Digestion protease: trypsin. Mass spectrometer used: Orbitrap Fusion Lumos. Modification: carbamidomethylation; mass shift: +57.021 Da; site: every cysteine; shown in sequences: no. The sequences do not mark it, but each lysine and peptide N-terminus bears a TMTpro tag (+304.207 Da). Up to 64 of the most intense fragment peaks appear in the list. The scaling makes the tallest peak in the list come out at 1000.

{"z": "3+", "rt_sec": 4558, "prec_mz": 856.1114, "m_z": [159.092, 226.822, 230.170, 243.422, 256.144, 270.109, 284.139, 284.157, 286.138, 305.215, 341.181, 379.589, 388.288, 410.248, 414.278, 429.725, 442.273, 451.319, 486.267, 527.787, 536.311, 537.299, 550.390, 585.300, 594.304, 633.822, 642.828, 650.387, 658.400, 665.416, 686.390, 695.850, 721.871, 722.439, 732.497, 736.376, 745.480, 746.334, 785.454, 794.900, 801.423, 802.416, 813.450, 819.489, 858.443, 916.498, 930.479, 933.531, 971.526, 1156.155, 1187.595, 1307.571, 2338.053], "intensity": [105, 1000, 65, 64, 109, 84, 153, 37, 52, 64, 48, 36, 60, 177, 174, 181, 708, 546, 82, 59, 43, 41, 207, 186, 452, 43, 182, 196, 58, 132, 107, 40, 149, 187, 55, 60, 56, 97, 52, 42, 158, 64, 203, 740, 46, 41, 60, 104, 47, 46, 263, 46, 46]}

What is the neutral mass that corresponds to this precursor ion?
Neutral mass = 3 × (m/z − 1.00728) = 2565.312 Da.

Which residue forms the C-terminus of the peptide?
Lysine, symbol K.

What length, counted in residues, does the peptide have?
It has 17 residues.

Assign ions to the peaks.
y1 +K at 451.319, y2 +V at 550.390, y3 +D at 665.416, y4 +G at 722.439, y5 +P at 819.489, y5++ at 410.248, y6 +N at 933.531, b1 +H at 442.273, b3 +PF at 686.390, b4 +D at 801.423, b5 +G at 858.443, b5++ at 429.725, b6 +I at 971.526, b6++ at 486.267, b8 +TD at 1187.595, b8++ at 594.304, b9++ +P at 642.828, y6-NH3 at 916.498, b7-H2O++ at 527.787, b8-H2O++ at 585.300, b9-H2O++ at 633.822, a1 at 414.278, a3 at 658.400, internal-PW-CO at 256.144, internal-PGD at 270.109, internal-PW at 284.139, internal-DGI at 286.138, immonium W at 159.092, tag ion at 305.215

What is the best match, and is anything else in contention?
1. HPFDGITDPWYNPGDVK (prob. 99%)

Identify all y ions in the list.
y1, y2, y3, y4, y5 and y6.

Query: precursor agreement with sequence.
The theoretical m/z is 856.1122, which gives an error of -1.0 ppm.